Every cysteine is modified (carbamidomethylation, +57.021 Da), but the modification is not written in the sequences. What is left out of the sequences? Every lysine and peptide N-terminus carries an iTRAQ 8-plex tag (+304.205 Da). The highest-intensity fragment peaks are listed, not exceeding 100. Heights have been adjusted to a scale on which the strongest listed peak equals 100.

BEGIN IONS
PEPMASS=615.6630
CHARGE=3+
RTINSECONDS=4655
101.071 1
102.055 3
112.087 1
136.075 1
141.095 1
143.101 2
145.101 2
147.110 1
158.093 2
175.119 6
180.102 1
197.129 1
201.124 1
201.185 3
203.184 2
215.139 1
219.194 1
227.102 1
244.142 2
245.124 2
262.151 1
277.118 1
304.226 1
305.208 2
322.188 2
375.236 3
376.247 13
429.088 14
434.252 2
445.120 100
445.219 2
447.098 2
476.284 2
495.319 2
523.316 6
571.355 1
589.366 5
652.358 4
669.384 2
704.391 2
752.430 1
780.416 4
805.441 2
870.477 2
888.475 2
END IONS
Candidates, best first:
1) AFEQLM(ox)TDLTLSR - confident
Precursor mass error: +0.8 ppm
Explained intensity: 32%
Cleavages seen: 11 of 12
Order taken from the database: L5-M6
Fragment matches: 101.071 imm. Q, 102.055 imm. E, 112.087 imm. R-NH3, 158.093 y1-NH3, 175.119 y1, 244.142 y2-H2O, 245.124 y2-NH3, 262.151 y2, 305.208 intact tag, 375.236 y3, 376.247 b1, 476.284 y4, 495.319 a2, 523.316 b2, 571.355 y5-H2O, 589.366 y5, 652.358 b3, 704.391 y6, 752.430 a4, 780.416 b4, 805.441 y7, 888.475 y8-CH4SO

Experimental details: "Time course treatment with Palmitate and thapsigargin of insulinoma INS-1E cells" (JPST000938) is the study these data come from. The biological source of the sample is Rattus rattus. The sample: material: INS-1E insulinoma cells; strain: INS-1E. The proteins were cleaved with trypsin. Instrument and fragmentation method: LTQ Orbitrap Velos, HCD.